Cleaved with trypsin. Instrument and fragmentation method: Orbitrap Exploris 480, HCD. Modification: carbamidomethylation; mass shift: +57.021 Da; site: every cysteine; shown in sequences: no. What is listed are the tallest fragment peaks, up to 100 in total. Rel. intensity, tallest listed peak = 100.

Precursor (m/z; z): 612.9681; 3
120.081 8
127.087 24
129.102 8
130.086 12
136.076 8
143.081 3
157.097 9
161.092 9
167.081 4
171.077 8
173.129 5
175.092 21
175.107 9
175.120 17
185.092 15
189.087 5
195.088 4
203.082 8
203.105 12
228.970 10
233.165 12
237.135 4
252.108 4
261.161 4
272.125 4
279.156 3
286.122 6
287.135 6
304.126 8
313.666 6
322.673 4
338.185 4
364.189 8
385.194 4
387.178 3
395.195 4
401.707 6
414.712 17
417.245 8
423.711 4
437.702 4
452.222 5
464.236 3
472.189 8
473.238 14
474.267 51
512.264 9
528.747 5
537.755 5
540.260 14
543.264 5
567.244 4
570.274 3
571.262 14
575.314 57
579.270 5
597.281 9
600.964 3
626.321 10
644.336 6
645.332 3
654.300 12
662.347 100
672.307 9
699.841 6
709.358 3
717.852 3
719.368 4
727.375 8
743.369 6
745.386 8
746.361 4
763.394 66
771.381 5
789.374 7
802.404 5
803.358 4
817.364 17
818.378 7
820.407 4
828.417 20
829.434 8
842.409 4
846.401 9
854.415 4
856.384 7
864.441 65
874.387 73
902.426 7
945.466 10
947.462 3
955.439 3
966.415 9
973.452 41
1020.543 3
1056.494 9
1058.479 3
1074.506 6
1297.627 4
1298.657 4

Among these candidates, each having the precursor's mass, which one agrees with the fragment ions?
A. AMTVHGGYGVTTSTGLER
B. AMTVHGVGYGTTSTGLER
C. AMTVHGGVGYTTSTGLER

The answer is A. Matched ions (b and y): 19 for A, 15 for B and 16 for C.

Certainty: confident
Assigned peaks:
- internal GV-CO, 129.102
- immonium Y, 136.076
- internal GV, 157.097
- internal TS-CO, 161.092
- internal TS-H2O, 171.077
- a2, 175.092
- y1, 175.120
- internal TS, 189.087
- internal HG, 195.088
- b2, 203.082
- internal VH, 237.135
- internal HGG, 252.108
- y5-H2O^2, 279.156
- b3-H2O, 286.122
- y2-NH3, 287.135
- y6-H2O^2, 322.673
- b4-H2O, 385.194
- y3, 417.245
- b9^2, 437.702
- y4, 474.267
- a5, 512.264
- b11-H2O^2, 528.747
- b11^2, 537.755
- b5, 540.260
- y5, 575.314
- b6-H2O, 579.270
- b6, 597.281
- y6-H2O, 644.336
- b7, 654.300
- y6, 662.347
- y14^2, 717.852
- y7-H2O, 745.386
- y7-NH3, 746.361
- y7, 763.394
- a8, 789.374
- b8, 817.364
- b9-H2O, 856.384
- y8, 864.441
- b9, 874.387
- a10, 945.466
- b10-H2O, 955.439
- b10, 973.452
- b11-H2O, 1056.494
- b11, 1074.506
- y13, 1297.627